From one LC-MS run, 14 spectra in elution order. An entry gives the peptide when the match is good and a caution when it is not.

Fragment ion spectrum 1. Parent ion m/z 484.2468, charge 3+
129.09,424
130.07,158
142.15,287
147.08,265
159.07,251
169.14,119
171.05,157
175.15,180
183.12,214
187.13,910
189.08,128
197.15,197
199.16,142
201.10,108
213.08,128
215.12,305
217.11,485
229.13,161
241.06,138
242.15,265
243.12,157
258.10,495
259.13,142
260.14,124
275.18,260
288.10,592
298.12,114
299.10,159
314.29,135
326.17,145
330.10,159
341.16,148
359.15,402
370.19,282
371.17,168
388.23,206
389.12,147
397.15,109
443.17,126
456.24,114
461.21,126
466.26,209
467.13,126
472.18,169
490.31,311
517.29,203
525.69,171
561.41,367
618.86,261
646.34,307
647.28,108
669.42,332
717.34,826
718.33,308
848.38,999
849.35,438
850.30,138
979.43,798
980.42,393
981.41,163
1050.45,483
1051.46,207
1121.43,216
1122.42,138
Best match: ITDAAMMAEELKK, high, 99%
Bond coverage: 12 of 12
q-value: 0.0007
Stretches of unproven order: none
Assigned peaks:
y1-H2O	129.09
y1	147.08
a2	187.13
b2-H2O	197.15
b2	215.12
y2-NH3	258.10
y2	275.18
b3	330.10
y6^2	359.15
y3-H2O	370.19
y3	388.23
b5	472.18
y8^2	490.31
y4	517.29
y9^2	525.69
y10^2	561.41
y11^2	618.86
y5	646.34
y5 M+1	647.28
y12^2	669.42
y6	717.34
y6 M+1	718.33
y7	848.38
y7 M+1	849.35
y8	979.43
y8 M+1	980.42
y9	1050.45
y9 M+1	1051.46
y10	1121.43
y10 M+1	1122.42

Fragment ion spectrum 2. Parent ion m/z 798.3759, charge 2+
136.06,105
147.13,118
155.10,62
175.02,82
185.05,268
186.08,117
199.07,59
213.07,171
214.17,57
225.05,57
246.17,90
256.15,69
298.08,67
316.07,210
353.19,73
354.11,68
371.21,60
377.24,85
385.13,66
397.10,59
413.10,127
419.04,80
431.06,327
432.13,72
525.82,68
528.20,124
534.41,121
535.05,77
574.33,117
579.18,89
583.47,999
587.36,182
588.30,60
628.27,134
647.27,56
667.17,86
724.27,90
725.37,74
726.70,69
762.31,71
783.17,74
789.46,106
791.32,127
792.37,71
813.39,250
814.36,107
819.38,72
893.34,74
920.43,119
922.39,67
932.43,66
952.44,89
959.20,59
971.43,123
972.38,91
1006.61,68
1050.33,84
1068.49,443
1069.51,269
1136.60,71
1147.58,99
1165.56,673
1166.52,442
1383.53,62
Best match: DPCDPPGTPEPIMVK, high, 99%
Bond coverage: 10 of 14
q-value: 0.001
Stretches of unproven order: D1-P2, G7-T8, P9-E10, P11-I12
Assigned peaks:
y1	147.13
a2	185.05
b2	213.07
y2	246.17
b3-H2O	298.08
b3	316.07
y3	377.24
b4-H2O	413.10
b4	431.06
b4 M+1	432.13
y10-H2O^2	525.82
b5	528.20
y11-H2O^2	574.33
y11^2	583.47
y5	587.36
y5 M+1	588.30
b8	783.17
precursor-H2O^2	789.46
y7	813.39
y7 M+1	814.36
y9	971.43
y9 M+1	972.38
y10	1068.49
y10 M+1	1069.51
y11-H2O	1147.58
y11	1165.56
y11 M+1	1166.52
y13	1383.53

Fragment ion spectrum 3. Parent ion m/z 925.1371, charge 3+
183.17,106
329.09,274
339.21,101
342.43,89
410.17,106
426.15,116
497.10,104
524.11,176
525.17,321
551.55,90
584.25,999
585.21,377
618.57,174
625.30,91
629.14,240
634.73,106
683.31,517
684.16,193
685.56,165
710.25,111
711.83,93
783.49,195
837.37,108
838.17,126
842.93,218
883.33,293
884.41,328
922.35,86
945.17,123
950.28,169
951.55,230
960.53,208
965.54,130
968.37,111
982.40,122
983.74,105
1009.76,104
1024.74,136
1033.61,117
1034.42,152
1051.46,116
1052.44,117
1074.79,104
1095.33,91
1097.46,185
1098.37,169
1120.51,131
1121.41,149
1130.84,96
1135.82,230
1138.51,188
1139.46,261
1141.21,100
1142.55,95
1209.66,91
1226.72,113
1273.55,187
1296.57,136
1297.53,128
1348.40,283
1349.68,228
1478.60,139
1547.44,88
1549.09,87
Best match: HGLSEPSEITSPIQAQ(deam)DVTVVPSAPGR, very low, 35%; something else, medium, 65%
Assigned peaks:
y3	329.09
b5	524.11
y6	584.25
y6 M+1	585.21
y7	683.31
y7 M+1	684.16
b8	837.37
y9	883.33
a9	922.35
b9	950.28
y10	982.40
y20^2	1033.61
b10	1051.46
b21^2	1095.33
y11	1097.46
b11	1138.51

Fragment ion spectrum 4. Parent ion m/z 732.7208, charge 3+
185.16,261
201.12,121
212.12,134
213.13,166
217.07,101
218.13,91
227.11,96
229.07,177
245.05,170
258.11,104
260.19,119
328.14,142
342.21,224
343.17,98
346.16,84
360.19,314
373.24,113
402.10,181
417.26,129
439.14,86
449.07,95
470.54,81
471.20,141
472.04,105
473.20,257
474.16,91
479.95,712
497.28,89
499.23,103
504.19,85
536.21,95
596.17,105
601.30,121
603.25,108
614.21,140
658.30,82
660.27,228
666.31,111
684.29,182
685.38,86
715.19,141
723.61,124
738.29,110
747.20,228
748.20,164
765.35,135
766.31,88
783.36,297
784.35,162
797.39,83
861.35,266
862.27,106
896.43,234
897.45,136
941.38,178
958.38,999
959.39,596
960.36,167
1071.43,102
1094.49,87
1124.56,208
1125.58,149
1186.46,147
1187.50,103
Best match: LVGQ(deam)GASAVLLDLPNSGGEAQAK, fairly high, 85%; something else, very low, 15%
Bond coverage: 11 of 22
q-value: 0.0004
Stretches of unproven order: L1-V2, G3-S7, A8-L11, N15-S16, G18-E19, A22-K23
Assigned peaks:
a2	185.16
b2	213.13
y2	218.13
y3-H2O	328.14
y3	346.16
y4	417.26
b5-NH3	439.14
y10^2	479.95
a6	499.23
y11^2	536.21
y6	603.25
b7	614.21
y7	660.27
b17^2	797.39
y9	861.35
y9 M+1	862.27
y10-NH3	941.38
y10	958.38
y10 M+1	959.39
y11	1071.43
y12	1186.46
y12 M+1	1187.50

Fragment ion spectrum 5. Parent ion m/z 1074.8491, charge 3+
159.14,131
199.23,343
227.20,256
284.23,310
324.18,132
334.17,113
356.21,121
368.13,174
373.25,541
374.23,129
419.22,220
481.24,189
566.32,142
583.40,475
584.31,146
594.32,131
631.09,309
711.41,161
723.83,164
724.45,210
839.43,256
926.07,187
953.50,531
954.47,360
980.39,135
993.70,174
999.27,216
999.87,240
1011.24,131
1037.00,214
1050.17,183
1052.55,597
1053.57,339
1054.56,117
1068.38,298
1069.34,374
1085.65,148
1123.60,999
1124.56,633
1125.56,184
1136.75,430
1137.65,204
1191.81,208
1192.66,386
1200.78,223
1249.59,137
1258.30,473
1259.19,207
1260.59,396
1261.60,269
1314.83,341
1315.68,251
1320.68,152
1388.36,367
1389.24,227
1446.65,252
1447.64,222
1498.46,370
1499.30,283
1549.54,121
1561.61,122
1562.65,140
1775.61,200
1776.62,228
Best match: ILGYFLDQHDSEELDWHAVN(deam)QQPIPTR, medium, 75%; ILGYFLDQ(deam)HDSEELDWHAVNQQPIPTR, very low, 5%; something else, very low, 20%
Assigned peaks, assuming the first:
imm(W)	159.14
a2	199.23
b2	227.20
b3	284.23
y3-NH3 or y6^2	356.21
y3	373.25
y3 M+1	374.23
a4	419.22
y5-NH3 or a5	566.32
y5	583.40
y5 M+1	584.31
b5	594.32
y6	711.41
y12^2 or b18^3	724.45
y7	839.43
y23^3	926.07
y8	954.47
y17^2	1011.24
b17^2	1050.17
y9	1053.57
y9 M+1	1054.56
y18^2	1068.38
b18^2	1085.65
y19^2	1136.75
b20^2	1192.66
y21-H2O^2	1249.59
y21^2	1258.30
y22^2	1314.83
b22^2	1320.68
y23^2	1388.36
y25^2	1498.46
y13	1562.65

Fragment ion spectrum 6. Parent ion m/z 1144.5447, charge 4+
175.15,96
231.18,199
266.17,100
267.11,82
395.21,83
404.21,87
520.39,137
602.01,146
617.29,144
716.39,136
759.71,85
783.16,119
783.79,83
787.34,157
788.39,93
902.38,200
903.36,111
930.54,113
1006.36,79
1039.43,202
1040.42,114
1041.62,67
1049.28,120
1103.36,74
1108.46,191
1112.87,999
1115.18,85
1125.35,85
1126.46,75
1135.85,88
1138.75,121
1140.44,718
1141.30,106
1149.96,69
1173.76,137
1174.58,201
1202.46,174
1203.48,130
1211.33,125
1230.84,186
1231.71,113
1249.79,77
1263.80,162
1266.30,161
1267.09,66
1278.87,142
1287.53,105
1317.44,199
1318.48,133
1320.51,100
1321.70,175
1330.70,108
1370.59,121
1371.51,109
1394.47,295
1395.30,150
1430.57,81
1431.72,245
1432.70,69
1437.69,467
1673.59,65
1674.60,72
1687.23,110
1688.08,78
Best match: KHEAFESDLAAHQ(deam)DRVEQIAAIAQELNELDYHDAVNVNDR, very low, 25%; KHEAFESDLAAHQDRVEQ(deam)IAAIAQELNELDYHDAVNVNDR, very low, 25%; KHEAFESDLAAHQDR(cit)VEQIAAIAQELNELDYHDAVNVNDR, very low, 15%; KHEAFESDLAAHQDRVEQIAAIAQ(deam)ELNELDYHDAVNVNDR, very low, 5%; something else, very low, 30%
Assigned peaks, assuming the first:
y1	175.15
b2	266.17
b3	395.21
y3	404.21
y9^2 or b9-H2O^2	520.39
y10^2	602.01
y5	617.29
y6	716.39
b20^3	759.71
y7	787.34
y7 M+1	788.39
y8	902.38
y8 M+1	903.36
b25^3	930.54
b27^3	1006.36
y9	1039.43
b19^2	1103.36
b30^3	1125.35
b21^2	1174.58
y10	1202.46
y10 M+1	1203.48
y32^3	1211.33
y33^3	1249.79
b33^3	1263.80
y34^3	1278.87
b34^3	1287.53
y11	1317.44
y11 M+1	1318.48
b35^3	1320.51
b24-H2O^2 or y35^3	1321.70
b24^2	1330.70
y24^2	1370.59
y12	1430.57
y38^3	1437.69
y14	1673.59
y14 M+1	1674.60
b30^2	1687.23

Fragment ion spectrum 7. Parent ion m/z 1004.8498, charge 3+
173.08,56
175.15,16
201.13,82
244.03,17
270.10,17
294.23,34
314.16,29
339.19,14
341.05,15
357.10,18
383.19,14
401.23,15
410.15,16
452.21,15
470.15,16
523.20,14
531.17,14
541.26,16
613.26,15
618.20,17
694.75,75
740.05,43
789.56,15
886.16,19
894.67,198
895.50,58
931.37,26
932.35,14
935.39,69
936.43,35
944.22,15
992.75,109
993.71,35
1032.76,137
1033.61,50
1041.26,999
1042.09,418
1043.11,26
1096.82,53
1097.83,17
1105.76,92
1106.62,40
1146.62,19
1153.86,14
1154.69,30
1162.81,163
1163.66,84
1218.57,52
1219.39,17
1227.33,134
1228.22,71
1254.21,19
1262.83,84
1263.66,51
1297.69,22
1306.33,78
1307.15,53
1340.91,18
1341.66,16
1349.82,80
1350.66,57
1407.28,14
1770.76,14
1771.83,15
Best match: SLLSSAENEPPVPLVSNWRPPQPINNR via the M+1 peak, medium, 65%; SLLSSAEN(deam)EPPVPLVSNWRPPQPINNR, very low, 20%; something else, very low, 15%
Assigned peaks, assuming the first:
a2	173.08
b2	201.13
b3	314.16
y18^3	694.75
y12^2	740.05
y15^2	894.67
b9	931.37
b9 M+1	932.35
y17^2	992.75
y18^2	1041.26
y19-H2O^2	1096.82
y19^2	1105.76
y20^2	1162.81
y21^2	1227.33
y22^2	1262.83
y23^2	1306.33
y24^2	1349.82

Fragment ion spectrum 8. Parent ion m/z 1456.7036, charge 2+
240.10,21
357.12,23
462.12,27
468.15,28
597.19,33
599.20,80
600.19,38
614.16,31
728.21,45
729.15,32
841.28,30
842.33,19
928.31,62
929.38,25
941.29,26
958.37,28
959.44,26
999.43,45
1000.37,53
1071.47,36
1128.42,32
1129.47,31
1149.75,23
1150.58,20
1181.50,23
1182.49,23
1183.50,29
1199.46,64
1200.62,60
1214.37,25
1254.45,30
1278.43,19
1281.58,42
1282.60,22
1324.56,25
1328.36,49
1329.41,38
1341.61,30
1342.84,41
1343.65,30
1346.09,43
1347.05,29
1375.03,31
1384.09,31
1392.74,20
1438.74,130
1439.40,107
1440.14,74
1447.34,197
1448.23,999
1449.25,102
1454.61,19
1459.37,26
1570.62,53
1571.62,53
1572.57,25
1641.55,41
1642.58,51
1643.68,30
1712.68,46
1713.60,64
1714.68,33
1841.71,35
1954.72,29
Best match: QVEQEKSELQ(deam)AALEEAEASLEHEEGK, medium, 75%; QVEQEKSELQAALEEAEASLEHEEGK via the M+1 peak, very low, 15%
Assigned peaks, assuming the first:
b3	357.12
y4	462.12
b4-NH3	468.15
b5-NH3	597.19
y5	599.20
y5 M+1	600.19
b5	614.16
y6	728.21
y7	841.28
y7 M+1	842.33
y8	928.31
y8 M+1	929.38
b8-NH3	941.29
b8	958.37
y9	999.43
b9	1071.47
y10	1128.42
y11-H2O	1181.50
b10-NH3	1183.50
y11	1199.46
y11 M+1	1200.62
b11-NH3	1254.45
b12-H2O	1324.56
y12	1328.36
y12 M+1	1329.41
b13-NH3	1438.74
y13-H2O	1439.40
precursor-H2O^2	1447.34
y14	1570.62
y14 M+1	1571.62
y15	1641.55
y15 M+1	1642.58
y16	1712.68
b15	1713.60
b15 M+1	1714.68
y17	1841.71
y18	1954.72

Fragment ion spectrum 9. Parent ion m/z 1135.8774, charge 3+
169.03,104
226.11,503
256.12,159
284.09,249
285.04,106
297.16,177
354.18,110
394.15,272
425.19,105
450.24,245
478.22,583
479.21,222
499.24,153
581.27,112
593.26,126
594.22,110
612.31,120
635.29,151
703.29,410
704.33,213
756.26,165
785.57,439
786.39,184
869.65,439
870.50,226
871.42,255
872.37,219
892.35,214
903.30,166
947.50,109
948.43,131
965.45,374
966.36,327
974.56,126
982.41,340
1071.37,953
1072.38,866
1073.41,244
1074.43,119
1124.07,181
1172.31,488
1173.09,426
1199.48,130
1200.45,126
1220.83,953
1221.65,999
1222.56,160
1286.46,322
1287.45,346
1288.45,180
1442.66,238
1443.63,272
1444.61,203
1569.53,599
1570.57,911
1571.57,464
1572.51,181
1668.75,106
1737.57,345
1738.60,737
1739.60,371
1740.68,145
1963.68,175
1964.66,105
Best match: GVSSPIAGPAQPPPWPQPAPWSQ(deam)PAFYDSSER, low, 50%; GVSSPIAGPAQPPPWPQ(deam)PAPWSQPAFYDSSER, very low, 30%; something else, very low, 20%
Assigned peaks, assuming the first:
b3-H2O	226.11
y5^2	297.16
y4	478.22
y4 M+1	479.21
y5	593.26
b7	612.31
y6	756.26
y7	903.30
b11-H2O	947.50
b11-NH3	948.43
b11	965.45
y17^2	982.41
y9	1071.37
y19^2	1124.07
y20^2	1172.31
y10	1200.45
y21^2	1220.83
y11	1287.45
y11 M+1	1288.45
b15	1442.66
y13	1570.57
y13 M+1	1571.57
y15	1738.60
y15 M+1	1739.60
y17	1963.68
y17 M+1	1964.66

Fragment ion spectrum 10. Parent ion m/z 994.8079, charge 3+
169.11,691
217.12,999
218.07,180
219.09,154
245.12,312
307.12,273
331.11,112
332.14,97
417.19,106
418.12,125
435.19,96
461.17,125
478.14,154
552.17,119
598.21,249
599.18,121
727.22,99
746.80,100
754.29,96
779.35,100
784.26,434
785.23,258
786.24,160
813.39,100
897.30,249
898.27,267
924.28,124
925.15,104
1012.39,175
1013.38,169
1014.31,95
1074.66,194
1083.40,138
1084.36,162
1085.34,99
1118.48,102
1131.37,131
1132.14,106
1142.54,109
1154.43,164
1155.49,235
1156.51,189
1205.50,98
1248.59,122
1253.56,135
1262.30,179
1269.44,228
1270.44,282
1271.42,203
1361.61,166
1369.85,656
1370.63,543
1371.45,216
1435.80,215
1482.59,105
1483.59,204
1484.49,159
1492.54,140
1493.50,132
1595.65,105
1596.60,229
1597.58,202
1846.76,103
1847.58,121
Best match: IMSENFLTSIHILN(deam)VDAADIGEYQC(cam)K, fairly high, 90%
Bond coverage: 17 of 25
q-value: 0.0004
Stretches of unproven order: I1-M2, S3-E4, N5-F6, T8-I10, H11-I12, N14-V15, C25-K26
Assigned peaks:
a2	217.12
b2	245.12
y2	307.12
y3-H2O	417.19
y3-NH3 or b7^2	418.12
y3	435.19
b4	461.17
y4	598.21
y4 M+1	599.18
y5	727.22
y6	784.26
y6 M+1	785.23
y7	897.30
y16^2	924.28
y8	1012.39
y19^2	1074.66
y9	1083.40
b10-H2O	1118.48
y20^2	1131.37
y10	1154.43
y11	1269.44
y24^2	1369.85
y13	1483.59
y13 M+1	1484.49
y14	1596.60
y14 M+1	1597.58
y16	1846.76
y16 M+1	1847.58

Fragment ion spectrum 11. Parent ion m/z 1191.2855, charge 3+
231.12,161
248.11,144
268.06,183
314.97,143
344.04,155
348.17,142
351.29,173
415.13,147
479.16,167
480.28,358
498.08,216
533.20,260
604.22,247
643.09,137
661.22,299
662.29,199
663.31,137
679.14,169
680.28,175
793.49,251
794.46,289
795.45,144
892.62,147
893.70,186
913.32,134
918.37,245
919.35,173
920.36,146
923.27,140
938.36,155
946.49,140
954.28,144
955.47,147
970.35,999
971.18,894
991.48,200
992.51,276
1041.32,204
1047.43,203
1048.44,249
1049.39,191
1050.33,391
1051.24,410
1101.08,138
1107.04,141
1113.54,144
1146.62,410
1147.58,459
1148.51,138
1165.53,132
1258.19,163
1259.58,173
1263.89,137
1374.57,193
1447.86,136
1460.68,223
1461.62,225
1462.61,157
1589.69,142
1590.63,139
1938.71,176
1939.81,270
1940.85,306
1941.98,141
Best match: TELATYPGIIVSNIC(cam)PGPVQSN(deam)IVENSLAGEVTK, low, 60%; TELATYPGIIVSNIC(cam)PGPVQSNIVEN(deam)SLAGEVTK, very low, 15%; TELATYPGIIVSNIC(cam)PGPVQ(deam)SNIVENSLAGEVTK, very low, 15%; TELATYPGIIVSNIC(cam)PGPVQSNIVENSLAGEVTK via the M+1 peak, very low, 5%
Assigned peaks, assuming the first:
b2 or y2-NH3	231.12
y2	248.11
b3	344.04
b4	415.13
b5-H2O	498.08
y5	533.20
y6	604.22
b6-H2O	661.22
b6	679.14
b13^2	680.28
y17^2 or b17^2	893.70
y9	918.37
y9 M+1	919.35
b9	946.49
y19^2	970.35
b19^2	992.51
y10	1047.43
y20^2	1050.33
y21^2	1107.04
y11	1146.62
y12	1259.58
y13	1374.57
y14	1461.62
y14 M+1	1462.61
y15	1589.69
y15 M+1	1590.63
y19	1939.81
y19 M+1	1940.85

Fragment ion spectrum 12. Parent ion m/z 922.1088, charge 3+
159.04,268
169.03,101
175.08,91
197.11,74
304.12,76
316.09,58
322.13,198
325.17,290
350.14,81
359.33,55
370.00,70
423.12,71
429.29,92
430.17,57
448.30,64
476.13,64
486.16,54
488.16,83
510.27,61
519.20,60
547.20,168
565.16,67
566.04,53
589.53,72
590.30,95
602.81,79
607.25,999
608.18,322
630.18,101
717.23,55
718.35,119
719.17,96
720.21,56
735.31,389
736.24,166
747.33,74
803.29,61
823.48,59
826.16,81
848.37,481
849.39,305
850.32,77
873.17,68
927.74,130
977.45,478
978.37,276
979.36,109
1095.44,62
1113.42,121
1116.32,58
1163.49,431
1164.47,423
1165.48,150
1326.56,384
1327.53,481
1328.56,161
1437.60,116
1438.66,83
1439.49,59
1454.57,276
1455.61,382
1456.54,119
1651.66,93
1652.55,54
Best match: ASYSGVSLFSNPVQ(deam)YWEIQPSTFR, medium, 65%; ASYSGVSLFSN(deam)PVQYWEIQPSTFR, very low, 10%; ASYSGVSLFSNPVQYWEIQPSTFR via the M+1 peak, very low, 5%; ASYSGVSLFSNPVQYWEIQ(deam)PSTFR, very low, 5%
Assigned peaks, assuming the first:
y1	175.08
y2	322.13
y3	423.12
y4	510.27
b6-H2O	547.20
b6	565.16
y5-NH3	590.30
y5	607.25
y5 M+1	608.18
y6-H2O	717.23
y6-NH3	718.35
y6	735.31
y6 M+1	736.24
b8-H2O	747.33
y13^2	826.16
y7	848.37
y7 M+1	849.39
y8	977.45
y8 M+1	978.37
b11-H2O	1095.44
b11	1113.42
y9	1163.49
y10	1326.56
y11-H2O	1437.60
y11	1455.61
y11 M+1	1456.54
y13	1651.66
y13 M+1	1652.55

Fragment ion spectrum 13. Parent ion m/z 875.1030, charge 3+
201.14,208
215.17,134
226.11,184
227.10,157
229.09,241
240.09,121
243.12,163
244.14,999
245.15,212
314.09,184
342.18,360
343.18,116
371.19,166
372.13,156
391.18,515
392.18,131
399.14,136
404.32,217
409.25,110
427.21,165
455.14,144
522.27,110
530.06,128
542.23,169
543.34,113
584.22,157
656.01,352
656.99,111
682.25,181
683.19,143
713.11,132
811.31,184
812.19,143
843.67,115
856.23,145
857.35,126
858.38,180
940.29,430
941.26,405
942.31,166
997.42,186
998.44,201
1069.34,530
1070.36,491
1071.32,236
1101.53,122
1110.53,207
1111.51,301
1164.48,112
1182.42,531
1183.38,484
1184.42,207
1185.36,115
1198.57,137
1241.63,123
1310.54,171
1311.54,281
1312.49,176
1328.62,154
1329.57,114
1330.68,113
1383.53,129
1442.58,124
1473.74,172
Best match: IDLIEKPMGIMSILEEEC(cam)MFPK, high, 99%
Bond coverage: 16 of 21
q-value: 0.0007
Stretches of unproven order: I1-D2, K6-G9, P21-K22
Assigned peaks:
a2	201.14
y2-H2O	226.11
b2	229.09
y2	244.14
a3	314.09
b3	342.18
y3	391.18
y3 M+1	392.18
a4	427.21
b4	455.14
y4	522.27
b5	584.22
b12-H2O^2	656.01
y5	682.25
y6	811.31
y7	940.29
b9	997.42
y8	1069.34
b10	1110.53
y9-H2O	1164.48
y9	1182.42
y9 M+1	1183.38
y20^2	1198.57
b11	1241.63
b12	1328.62
b12 M+1	1329.57

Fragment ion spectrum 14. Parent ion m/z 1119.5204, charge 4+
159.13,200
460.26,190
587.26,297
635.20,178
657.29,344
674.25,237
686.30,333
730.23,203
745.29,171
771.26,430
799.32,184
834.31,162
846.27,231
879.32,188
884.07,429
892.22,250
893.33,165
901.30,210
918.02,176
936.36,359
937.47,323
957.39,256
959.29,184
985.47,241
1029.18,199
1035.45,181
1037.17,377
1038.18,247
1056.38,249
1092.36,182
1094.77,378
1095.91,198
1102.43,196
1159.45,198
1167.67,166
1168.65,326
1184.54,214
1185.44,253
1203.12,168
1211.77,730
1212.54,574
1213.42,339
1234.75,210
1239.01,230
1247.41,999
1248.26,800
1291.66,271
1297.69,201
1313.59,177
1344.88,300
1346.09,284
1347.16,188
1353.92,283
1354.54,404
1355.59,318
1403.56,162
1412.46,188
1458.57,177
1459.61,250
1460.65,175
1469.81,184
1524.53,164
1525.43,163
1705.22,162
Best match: TSVSEMLETLSDDDFVNVASFNSNAQDVSC(cam)FQ(deam)HLVQANVR, low, 50%; TSVSEMLETLSDDDFVNVASFN(deam)SNAQDVSC(cam)FQHLVQANVR, very low, 10%; TSVSEMLETLSDDDFVNVASFNSNAQ(deam)DVSC(cam)FQHLVQANVR, very low, 5%; TSVSEMLETLSDDDFVNVASFNSNAQDVSC(cam)FQHLVQANVR via the M+1 peak, very low, 5%; something else, very low, 30%
Assigned peaks, assuming the first:
y5	587.26
b6	635.20
y6	686.30
b7-H2O or y12^2	730.23
y7	799.32
y15^2	901.30
y8	936.36
y19^2	1094.77
y20-NH3^2 or y20-H2O^2	1159.45
y21^2	1211.77
y10	1212.54
y10 M+1	1213.42
y22^2	1247.41
y24^2	1353.92
y11-H2O	1354.54
y11-H2O M+1	1355.59
y25^2	1403.56
y12	1459.61
y12 M+1	1460.65

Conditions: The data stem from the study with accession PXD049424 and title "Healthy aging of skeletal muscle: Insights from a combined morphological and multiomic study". The sample under study is from Homo sapiens. Recorded for this sample: material: skeletal muscle biopsy; clinical group: healthy (no neuromuscular disorder); extract: whole tissue protein lysate, tryptic digest. Protease used: trypsin. The mass spectrometer used was Orbitrap Fusion Lumos, with HCD as the fragmentation method. Fragment tolerance: 0.5 m/z.